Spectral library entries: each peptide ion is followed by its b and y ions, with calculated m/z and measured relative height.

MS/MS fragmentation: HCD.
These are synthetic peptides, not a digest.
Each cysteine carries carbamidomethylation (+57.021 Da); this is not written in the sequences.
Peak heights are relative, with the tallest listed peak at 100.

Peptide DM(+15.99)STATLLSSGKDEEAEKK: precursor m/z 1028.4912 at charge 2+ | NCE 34
147.113 : 16 y1
263.070 : 66 b2
275.208 : 43 y2
350.102 : 19 b3
404.250 : 14 y3
451.149 : 13 b4
475.287 : 15 y4
522.186 : 12 b5
604.330 : 11 y5
623.234 : 14 b6
733.373 : 17 y6
736.318 : 12 b7
767.902 : 14 y14^2+
803.420 : 17 y15^2+
848.400 : 22 y7
897.460 : 22 y17^2+
1033.516 : 37 y9
1120.548 : 37 y10
1207.580 : 100 y11
1208.583 : 19 b12
1320.664 : 65 y12
1433.748 : 19 y13

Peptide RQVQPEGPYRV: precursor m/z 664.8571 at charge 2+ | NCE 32
118.086 : 2 y1
274.187 : 5 y2
285.167 : 6 b2
384.235 : 11 b3
398.209 : 6 b7^2+
512.294 : 61 b4
591.325 : 95 y5
606.318 : 39 b10^2+
738.389 : 100 b6
795.411 : 40 b7
817.420 : 33 y7
945.479 : 21 y8
1044.547 : 19 y9
1055.527 : 18 b9
1172.606 : 34 y10

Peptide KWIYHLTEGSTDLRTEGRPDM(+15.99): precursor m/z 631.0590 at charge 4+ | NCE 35
166.053 : 100 y1
281.080 : 3 y2
315.182 : 3 b2
364.698 : 28 b5^2+
378.133 : 8 y3
421.240 : 3 b6^2+
428.266 : 3 b3
471.763 : 4 b7^2+
545.769 : 88 y9^2+
591.255 : 4 y5
591.329 : 15 b4
603.283 : 4 y10^2+
644.302 : 18 y17^3+
653.806 : 3 y11^2+
698.657 : 6 y18^3+
715.368 : 4 b18^3+
716.349 : 5 b12^2+
725.833 : 25 y13^2+
728.388 : 26 b5
736.351 : 5 y19^3+
790.354 : 23 y14^2+
798.378 : 9 y20^3+
821.346 : 3 y7
840.878 : 34 y15^2+
965.950 : 8 y17^2+
1047.481 : 6 y18^2+

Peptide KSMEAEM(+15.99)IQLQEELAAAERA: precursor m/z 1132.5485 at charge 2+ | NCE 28
246.156 : 27 y2
375.199 : 31 y3
446.236 : 45 y4
517.273 : 54 y5
547.254 : 24 b5
588.310 : 39 y6
676.297 : 21 b6
701.394 : 37 y7
830.437 : 34 y8
859.425 : 21 y15^2+
936.417 : 40 b8
959.465 : 52 y17^2+
959.479 : 52 y9
1087.538 : 100 y10
1088.025 : 29 b19^2+
1177.559 : 29 b10
1200.622 : 54 y11
1328.680 : 35 y12

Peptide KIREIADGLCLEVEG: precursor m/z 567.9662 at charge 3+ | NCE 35
205.082 : 21 y2
242.186 : 3 b2
264.169 : 1 b4^2+
304.150 : 9 y3
356.229 : 2 b6^2+
398.287 : 1 b3
413.743 : 3 b7^2+
442.253 : 7 b8^2+
498.795 : 39 b9^2+
527.330 : 3 b4
578.811 : 100 b10^2+
635.353 : 49 b11^2+
640.414 : 5 b5
699.874 : 72 b12^2+
711.451 : 5 b6
749.408 : 9 b13^2+
826.478 : 11 b7
883.500 : 6 b8
996.584 : 16 b9
1156.614 : 5 b10
1269.698 : 1 b11
1398.741 : 1 b12

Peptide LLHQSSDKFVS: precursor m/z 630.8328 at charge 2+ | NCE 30
106.050 : 3 y1
205.118 : 23 y2
227.175 : 9 b2
352.187 : 4 y3
364.234 : 57 b3
391.196 : 2 b7^2+
449.219 : 2 y8^2+
455.243 : 24 b8^2+
480.282 : 6 y4
492.293 : 19 b4
517.749 : 100 y9^2+
528.777 : 95 b9^2+
574.291 : 15 y10^2+
578.311 : 73 b10^2+
579.325 : 9 b5
595.309 : 2 y5
666.357 : 6 b6
682.341 : 4 y6
769.373 : 18 y7
781.384 : 23 b7
897.431 : 13 y8
909.479 : 31 b8
1034.490 : 12 y9
1056.547 : 16 b9

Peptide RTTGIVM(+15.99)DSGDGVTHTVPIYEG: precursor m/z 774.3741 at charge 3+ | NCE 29
205.082 : 23 y2
368.145 : 35 y3
489.240 : 4 b9^2+
529.309 : 12 b5
578.282 : 40 y5
628.378 : 13 b6
677.350 : 12 y6
772.362 : 25 b15^2+
775.413 : 6 b7
822.886 : 70 b16^2+
872.420 : 100 b17^2+
890.440 : 15 b8
920.947 : 26 b18^2+
977.472 : 91 b9
977.489 : 91 b19^2+
1059.020 : 12 b20^2+
1149.521 : 9 b11
1406.658 : 11 b14

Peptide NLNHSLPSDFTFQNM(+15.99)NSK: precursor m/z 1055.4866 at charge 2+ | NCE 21
348.188 : 5 y3
479.236 : 25 b4
495.223 : 6 y4
566.268 : 28 b5
609.266 : 16 y5
679.352 : 100 b6
737.325 : 7 y6
884.393 : 6 y7
884.902 : 26 y15^2+
941.923 : 29 y16^2+
978.464 : 27 b9
982.434 : 9 b17^2+
985.441 : 10 y8
998.465 : 5 y17^2+
1125.532 : 9 b10
1132.509 : 19 y9
1373.648 : 6 b12
1431.621 : 85 y12
1501.707 : 6 b13
1544.705 : 14 y13
1631.737 : 14 y14

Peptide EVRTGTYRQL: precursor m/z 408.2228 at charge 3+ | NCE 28
132.102 : 94 y1
229.118 : 12 b2
416.262 : 43 y3
482.254 : 10 b8^2+
497.775 : 37 y8^2+
546.283 : 26 b9^2+
547.309 : 32 y9^2+
579.325 : 100 y4
680.373 : 21 y5

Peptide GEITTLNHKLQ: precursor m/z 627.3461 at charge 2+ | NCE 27
147.076 : 59 y1
187.071 : 50 b2
260.160 : 31 y2
300.155 : 39 b3
320.182 : 1 y5^2+
376.724 : 5 y6^2+
388.255 : 30 y3
401.203 : 33 b4
427.248 : 24 y7^2+
477.772 : 96 y8^2+
497.769 : 6 b9^2+
502.251 : 9 b5
525.314 : 37 y4
534.314 : 100 y9^2+
554.311 : 54 b10^2+
598.835 : 10 y10^2+
615.335 : 6 b6
639.357 : 53 y5
729.378 : 2 b7
752.441 : 31 y6
853.489 : 42 y7
866.437 : 7 b8
954.537 : 55 y8
994.532 : 18 b9
1067.621 : 9 y9
1107.616 : 20 b10

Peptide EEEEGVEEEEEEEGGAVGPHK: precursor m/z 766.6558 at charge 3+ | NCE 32
147.113 : 10 y1
259.092 : 100 b2
284.172 : 7 y2
361.701 : 6 y8^2+
381.224 : 18 y3
388.135 : 30 b3
438.246 : 54 y4
490.743 : 3 y10^2+
517.178 : 9 b4
537.314 : 19 y5
574.199 : 3 b5
608.352 : 8 y6
619.786 : 7 y12^2+
665.373 : 16 y7
673.268 : 10 b6
684.307 : 7 y13^2+
722.394 : 67 y8
748.829 : 22 y14^2+
802.310 : 10 b7
851.437 : 37 y9
891.395 : 8 y17^2+
931.353 : 6 b8
955.916 : 5 y18^2+
980.480 : 33 y10
1060.395 : 3 b9
1109.522 : 27 y11
1238.565 : 15 y12
1367.607 : 12 y13
1496.650 : 9 y14

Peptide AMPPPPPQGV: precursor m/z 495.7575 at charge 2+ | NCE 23
118.086 : 55 y1
175.108 : 88 y2
203.085 : 53 b2
397.190 : 19 b4
400.219 : 17 y4
494.243 : 35 b5
497.272 : 40 y5
594.325 : 28 y6
691.377 : 39 y7
788.430 : 100 y8
816.407 : 16 b8

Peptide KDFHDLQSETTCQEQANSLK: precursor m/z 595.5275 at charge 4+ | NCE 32
147.113 : 31 y1
244.129 : 6 b2
260.197 : 13 y2
322.145 : 8 b5^2+
330.687 : 4 y6^2+
347.229 : 25 y3
378.687 : 7 b6^2+
391.198 : 3 b3
442.717 : 23 b7^2+
461.272 : 42 y4
486.233 : 24 b8^2+
528.257 : 26 b4
532.309 : 100 y5
539.253 : 11 y9^2+
550.754 : 55 b9^2+
601.278 : 70 b10^2+
643.283 : 68 b5
651.802 : 39 b11^2+
660.367 : 96 y6
731.817 : 19 b12^2+
756.367 : 20 b6
789.410 : 88 y7
795.846 : 14 b13^2+
860.368 : 9 b14^2+
884.426 : 28 b7
917.469 : 30 y8
971.458 : 7 b8
1077.499 : 10 y9
1100.501 : 14 b9
1201.548 : 7 b10
1302.596 : 4 b11
1462.627 : 3 b12